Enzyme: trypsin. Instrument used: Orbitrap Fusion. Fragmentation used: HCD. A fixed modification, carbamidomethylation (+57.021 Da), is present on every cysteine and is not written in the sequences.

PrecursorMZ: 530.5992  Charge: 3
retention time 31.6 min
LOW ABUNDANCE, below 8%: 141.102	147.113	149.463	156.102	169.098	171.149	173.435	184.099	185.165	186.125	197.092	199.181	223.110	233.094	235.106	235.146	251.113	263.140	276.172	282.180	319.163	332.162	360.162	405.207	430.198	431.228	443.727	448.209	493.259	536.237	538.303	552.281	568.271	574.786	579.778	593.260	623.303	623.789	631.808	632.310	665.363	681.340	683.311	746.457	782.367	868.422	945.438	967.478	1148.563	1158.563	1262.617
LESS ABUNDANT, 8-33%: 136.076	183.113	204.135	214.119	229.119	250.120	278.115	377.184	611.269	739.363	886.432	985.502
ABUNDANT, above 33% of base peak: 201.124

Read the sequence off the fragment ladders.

The precursor, m/z 530.5992 with charge state 3+, has neutral mass 1588.776 Da.

y series from the C-terminal end, starting value H2O + H+ (19.018):
y1 147.113: +128.095 = K
y2 204.135: +57.022 = G
y3 319.163: +115.028 = D
y4 448.209: +129.046 = E
y5 611.269: +163.060 = Y
y6 739.363: +128.094 = K
y7 886.432: +147.069 = F
y8 985.502: +99.070 = V
y9 1148.563: +163.061 = Y
y10 1262.617: +114.054 = N
Difference between MH+ and the last y ion: 327.17 = a gap, left open

Putting the steps together: [327.17 Da]NYVFKYEDGK. This is not a full sequence.

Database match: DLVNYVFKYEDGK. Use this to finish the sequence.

327.17 Da is DLV, whose residues add up to 327.179.
The peptide's calculated mass is 1588.777 Da.

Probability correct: 99%
Assigned peaks:
136.076  imm Y
147.113  y1
186.125  y2-H2O
201.124  a2
204.135  y2
214.119  int(VN)
229.119  b2
235.146  int(YV-CO)
250.120  int(NY-CO)
263.140  int(YV)
276.172  int(FK)
278.115  int(NY)
319.163  y3
377.184  int(VNY)
430.198  y4-H2O
448.209  y4
493.259  y8^2+
536.237  int(KYED)
538.303  int(YVFK)
574.786  y9^2+
593.260  y5-H2O
611.269  y5
631.808  y10^2+
632.310  y10^2+ 13C
681.340  y11^2+
739.363  y6
868.422  y7-H2O
886.432  y7
985.502  y8
1148.563  y9
1262.617  y10